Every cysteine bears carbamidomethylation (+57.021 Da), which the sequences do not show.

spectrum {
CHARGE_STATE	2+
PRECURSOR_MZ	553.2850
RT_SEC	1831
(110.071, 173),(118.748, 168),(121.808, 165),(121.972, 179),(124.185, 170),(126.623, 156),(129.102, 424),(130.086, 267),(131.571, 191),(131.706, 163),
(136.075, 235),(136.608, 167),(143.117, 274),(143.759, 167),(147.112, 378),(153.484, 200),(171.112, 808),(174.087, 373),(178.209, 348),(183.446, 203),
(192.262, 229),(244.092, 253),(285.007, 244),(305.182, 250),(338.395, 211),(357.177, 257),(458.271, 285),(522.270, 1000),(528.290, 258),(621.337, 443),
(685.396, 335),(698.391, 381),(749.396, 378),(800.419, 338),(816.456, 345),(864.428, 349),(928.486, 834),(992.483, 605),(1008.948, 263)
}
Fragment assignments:
mz,ion
143.117,a2
171.112,b2
244.092,internal GAD
357.177,b4
458.271,y4-CH4SO
522.270,y4
621.337,y5
685.396,y6-CH4SO
749.396,y6
864.428,y7
928.486,y9-CH4SO
992.483,y9
Candidate sequences:
* IGADQVLSM[Oxidation]R | very high
Chemical formula: C45H80N14O16S
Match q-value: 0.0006
From protein: Membrane protein insertase YidC (yidC, A5FHA5)
Position in protein: 171-180
Species: Flavobacterium johnsoniae
Neutral mass: 1104.555 Da
Residues the ladder does not order: L7-R10

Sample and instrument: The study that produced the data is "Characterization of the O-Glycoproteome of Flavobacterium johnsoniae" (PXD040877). Sampled organism(s): Flavobacterium johnsoniae UW101. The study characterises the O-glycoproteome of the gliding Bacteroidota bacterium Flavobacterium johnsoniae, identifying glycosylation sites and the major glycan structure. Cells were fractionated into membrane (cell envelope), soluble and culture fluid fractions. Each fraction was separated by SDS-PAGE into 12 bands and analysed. The sample: strain: UW101; extract: SDS-PAGE gel bands, trypsin digest. The digestion used trypsin. These spectra were measured on Orbitrap Fusion Lumos.